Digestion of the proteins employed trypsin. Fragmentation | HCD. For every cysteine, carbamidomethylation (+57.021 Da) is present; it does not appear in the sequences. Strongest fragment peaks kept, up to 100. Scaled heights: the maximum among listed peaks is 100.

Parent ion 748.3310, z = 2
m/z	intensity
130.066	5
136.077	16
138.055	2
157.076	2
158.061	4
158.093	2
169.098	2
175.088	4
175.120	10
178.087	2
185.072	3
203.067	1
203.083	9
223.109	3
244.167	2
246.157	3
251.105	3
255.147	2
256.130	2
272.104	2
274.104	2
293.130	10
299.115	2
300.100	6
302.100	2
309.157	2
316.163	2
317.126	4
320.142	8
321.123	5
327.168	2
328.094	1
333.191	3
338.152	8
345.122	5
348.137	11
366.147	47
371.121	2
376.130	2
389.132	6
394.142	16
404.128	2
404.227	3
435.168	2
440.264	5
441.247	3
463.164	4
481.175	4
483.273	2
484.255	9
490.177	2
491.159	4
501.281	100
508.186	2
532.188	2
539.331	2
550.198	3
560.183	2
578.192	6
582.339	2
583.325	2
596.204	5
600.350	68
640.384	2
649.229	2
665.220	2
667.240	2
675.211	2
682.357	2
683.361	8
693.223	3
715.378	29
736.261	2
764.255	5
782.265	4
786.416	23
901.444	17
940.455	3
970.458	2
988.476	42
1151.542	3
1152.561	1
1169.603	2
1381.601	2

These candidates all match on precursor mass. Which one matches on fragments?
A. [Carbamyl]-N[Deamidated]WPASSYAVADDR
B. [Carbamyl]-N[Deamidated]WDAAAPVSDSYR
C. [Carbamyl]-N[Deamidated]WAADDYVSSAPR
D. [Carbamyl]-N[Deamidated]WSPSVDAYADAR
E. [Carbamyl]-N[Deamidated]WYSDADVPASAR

It is E, [Carbamyl]-N[Deamidated]WYSDADVPASAR. b and y ions matched to peaks: 3 for A, 3 for B, 3 for C, 4 for D and 13 for E.

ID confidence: confident, 99%
Peak annotations:
136.077: immonium Y
158.093: y1-NH3
169.098: int(PA)
175.120: y1
203.067: int(SD)
223.109: int(YS-CO)
246.157: y2
251.105: int(YS)
256.130: int(PAS)
274.104: int(SDA)
302.100: int(DAD)
316.163: y3-NH3
317.126: a2
327.168: int(PASA)
328.094: b2-NH3
333.191: y3
345.122: b2
389.132: int(SDAD)
404.227: y4
483.273: y5-H2O
484.255: y5-NH3
490.177: b3-H2O
491.159: b3-NH3
501.281: y5
508.186: b3
578.192: b4-NH3
582.339: y6-H2O
583.325: y6-NH3
600.350: y6
693.223: b5-NH3
715.378: y7
764.255: b6-NH3
786.416: y8
901.444: y9
970.458: y10-H2O
988.476: y10
1151.542: y11